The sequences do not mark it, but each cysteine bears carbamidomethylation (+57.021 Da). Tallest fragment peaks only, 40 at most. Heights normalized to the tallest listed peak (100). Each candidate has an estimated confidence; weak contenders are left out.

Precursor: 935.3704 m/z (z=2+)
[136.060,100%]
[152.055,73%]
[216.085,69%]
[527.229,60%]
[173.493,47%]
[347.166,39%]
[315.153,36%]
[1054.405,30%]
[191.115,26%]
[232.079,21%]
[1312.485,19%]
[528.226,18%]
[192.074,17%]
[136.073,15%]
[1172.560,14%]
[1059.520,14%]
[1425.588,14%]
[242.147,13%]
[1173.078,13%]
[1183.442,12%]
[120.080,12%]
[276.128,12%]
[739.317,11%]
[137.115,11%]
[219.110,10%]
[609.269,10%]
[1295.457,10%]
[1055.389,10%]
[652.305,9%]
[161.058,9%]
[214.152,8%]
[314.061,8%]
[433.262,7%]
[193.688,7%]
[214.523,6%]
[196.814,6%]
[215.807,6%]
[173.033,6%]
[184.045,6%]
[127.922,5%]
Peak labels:
ion	m/z
y4	527.229
b3	347.166
y2	315.153
y9-H3PO4	1054.405
a2	191.115
y11-H3PO4	1312.485
y4 M+1	528.226
y12-H3PO4	1425.588
y10-H3PO4	1183.442
immonium F	120.080
y6-H3PO4	739.317
y1-H2O	137.115
b2	219.110
Top candidate: AFQLEEGEET[Phospho]EPDCK[Label:13C(6)15N(2)] (prob. 99%)
Mods: phosphorylation on T10 and a heavy SILAC label on K15 | Elemental formula: C68[13C]6H113N16[15N]2O34PS | Calculated mass: 1868.7267 Da | Error: -0.2 ppm | From protein: Coilin (COIL, P38432) | Location: 113-127 | Measured neutral mass: 1868.726 Da | Order not shown by the fragments: A1-F2, L4-E11, P12-D13, C14-K15

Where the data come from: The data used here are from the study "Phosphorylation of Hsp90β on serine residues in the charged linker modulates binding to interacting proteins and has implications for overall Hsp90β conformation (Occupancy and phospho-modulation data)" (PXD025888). Organism of origin: Homo sapiens. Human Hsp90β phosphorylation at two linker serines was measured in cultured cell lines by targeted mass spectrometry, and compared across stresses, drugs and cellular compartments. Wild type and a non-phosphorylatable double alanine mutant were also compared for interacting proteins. Measured on Orbitrap Fusion.